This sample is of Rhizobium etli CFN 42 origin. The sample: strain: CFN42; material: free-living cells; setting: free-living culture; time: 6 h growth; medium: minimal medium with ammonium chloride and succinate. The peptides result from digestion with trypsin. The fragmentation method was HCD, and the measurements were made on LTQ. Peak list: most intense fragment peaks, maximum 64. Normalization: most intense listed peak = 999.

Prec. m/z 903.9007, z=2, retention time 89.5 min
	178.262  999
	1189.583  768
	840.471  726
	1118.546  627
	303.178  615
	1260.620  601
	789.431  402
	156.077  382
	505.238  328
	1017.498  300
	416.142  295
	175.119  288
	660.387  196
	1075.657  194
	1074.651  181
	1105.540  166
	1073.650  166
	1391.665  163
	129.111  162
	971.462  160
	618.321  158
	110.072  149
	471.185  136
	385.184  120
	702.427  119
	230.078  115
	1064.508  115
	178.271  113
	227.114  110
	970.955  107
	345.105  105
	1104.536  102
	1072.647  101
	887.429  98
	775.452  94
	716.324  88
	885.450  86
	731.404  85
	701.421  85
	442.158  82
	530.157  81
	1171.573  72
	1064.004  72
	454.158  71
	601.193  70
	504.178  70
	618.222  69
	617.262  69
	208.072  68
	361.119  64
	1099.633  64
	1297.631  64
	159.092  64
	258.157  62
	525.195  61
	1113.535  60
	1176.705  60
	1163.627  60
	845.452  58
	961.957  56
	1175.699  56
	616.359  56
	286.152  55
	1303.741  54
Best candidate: ADNDMAATDGNLISDQR (99%)
Calculated mass: 1805.7850 Da; Precursor mass error: +1.0 ppm; Backbone bonds with an ion: 11 of 16; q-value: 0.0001; Protein match: Probable succinoglycan biosynthesis transport protein (RHE_CH00229, Q2KDN3); Protein positions: 286-302; Protein's organism: Rhizobium etli; Neutral mass: 1805.787 Da
Explained peaks: 175.119: y1, 303.178: y2, 505.238: y4, 618.321: y5, 731.404: y6, 845.452: y7, 1017.498: y9, 1118.546: y10, 1189.583: y11, 1260.620: y12, 1391.665: y13, 416.142: b4, 618.222: b6, 286.152: y2-17, 885.450: y8-17, 1171.573: y11-18, 530.157: b5-17, 601.193: b6-17, 230.078: int(DN), 345.105: int(DND), 361.119: int(NDM)